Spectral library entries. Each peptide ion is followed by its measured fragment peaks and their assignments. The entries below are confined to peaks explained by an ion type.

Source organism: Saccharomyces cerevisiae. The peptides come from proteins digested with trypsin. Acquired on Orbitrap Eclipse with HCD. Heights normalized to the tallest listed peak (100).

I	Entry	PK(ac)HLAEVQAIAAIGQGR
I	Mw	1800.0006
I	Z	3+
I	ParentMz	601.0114
m/z,I(rel),Annotation
175.119,16,y1
201.124,15,EV-CO internal
229.119,15,EV internal
256.166,7,AIA internal
357.178,9,EVQ internal
359.699,28,b6++
405.226,8,b3
409.233,19,b7++
417.222,45,y4
473.263,55,b8++
508.781,59,b9++
518.310,9,b4
530.306,32,y5
589.348,12,b5
672.381,100,y7
718.390,39,b6
785.466,35,y8
817.458,32,b7
856.502,32,y9
945.518,9,b8
984.559,8,y10
1016.555,26,b9
$$$$
Probability correct: 0.98

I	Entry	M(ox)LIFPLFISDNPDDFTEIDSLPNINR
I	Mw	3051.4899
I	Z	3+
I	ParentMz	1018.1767
m/z,I(rel),Annotation
175.120,10,y1
203.067,4,SD internal
211.145,8,PL internal
212.103,9,NP internal
213.089,6,PD internal
231.098,9,TE internal
233.133,15,a2
261.127,18,b2
289.163,14,y2
310.213,5,b3-CH4SO
325.190,6,LPN internal
328.115,15,PDD internal
346.216,7,a3
358.214,14,IFP internal
374.211,41,b3
402.246,6,y3
521.279,9,b4
596.317,12,y5-NH3
613.342,100,y5
726.427,11,y6
731.419,12,b6
813.458,34,y7
878.483,6,b7
928.484,55,y8
991.570,7,b8
992.577,9,b8 13C
1041.570,29,y9
1170.606,9,y10
1271.662,14,y11
1272.662,16,y11 13C
1745.834,8,y15
$$$$
Probability correct: 0.99

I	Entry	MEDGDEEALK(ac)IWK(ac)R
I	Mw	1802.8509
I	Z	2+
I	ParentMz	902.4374
m/z,I(rel),Annotation
173.056,4,DG internal
175.120,42,y1
233.096,44,a2
245.078,11,ED internal
259.093,6,EE internal
261.091,33,b2
284.089,5,EDG-H2O internal
284.198,7,LK(ac) internal
288.084,13,DGD internal
302.100,7,EDG internal
328.199,9,y2-NH3
330.131,5,EEA internal
345.226,32,y2
355.235,7,ALK(ac) internal
357.193,4,WK(ac) internal
376.119,15,b3
417.127,15,EDGD internal
431.142,5,GDEE internal
514.279,11,y3-NH3
530.157,8,b5-H2O
531.305,97,y3
548.167,16,b5
644.389,85,y4
659.199,6,b6-H2O
677.209,7,b6
788.241,4,b7-H2O
806.252,7,b7
814.495,98,y5
877.289,6,b8
927.579,84,y6
998.616,100,y7
1109.650,6,y8-H2O
1127.659,64,y8
1238.691,9,y9-H2O
1256.703,40,y9
1371.728,17,y10
1428.752,30,y11
1543.779,46,y12
1672.807,4,y13
1673.824,6,y13 13C
$$$$
Probability correct: 0.90

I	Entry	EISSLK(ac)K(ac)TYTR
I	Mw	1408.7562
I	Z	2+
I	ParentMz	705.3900
m/z,I(rel),Annotation
126.092,91,immonium K(ac)-NH3
136.076,19,immonium Y
175.120,40,y1
215.140,91,a2
225.124,18,b2-H2O
243.135,18,b2
276.168,12,y2
312.157,19,b3-H2O
371.229,9,SLK(ac) internal
399.189,13,b4-H2O
439.231,23,y3
440.750,14,y6++
540.280,66,y4
710.385,99,y5
880.489,98,y6
993.573,35,y7
1080.604,43,y8
1149.625,9,y9-H2O
1167.637,100,y9
$$$$
Probability correct: 0.90

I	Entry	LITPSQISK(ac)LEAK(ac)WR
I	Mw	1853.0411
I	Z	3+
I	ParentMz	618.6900
m/z,I(rel),Annotation
175.120,12,y1
199.108,5,TP internal
199.181,50,a2
215.140,5,IT internal
227.177,28,b2
240.135,8,SK(ac)-H2O internal
243.135,4,LE internal
256.203,4,K(ac)L-CO internal
258.146,12,SK(ac) internal
284.198,8,K(ac)L internal
295.142,10,PSQ-H2O internal
313.152,20,PSQ internal
328.224,10,b3
357.190,5,y5-H2O++
361.200,21,y2
371.231,7,ISK(ac) internal
414.200,9,TPSQ internal
426.236,15,PSQI internal
499.290,4,QISK(ac) internal
531.306,20,y3
602.343,51,y4
622.359,6,b6-H2O
640.369,9,b6
713.375,8,y5-H2O
731.385,100,y5
753.453,10,b7
763.924,7,y12++
805.939,4,y13-NH3++
814.445,10,y13++
844.469,58,y6
992.580,5,b9-H2O
1010.589,7,b9
1014.574,22,y7
1083.607,4,y8-H2O
1101.607,43,y8
1214.690,14,y9
1429.784,6,y11
$$$$
Probability correct: 0.90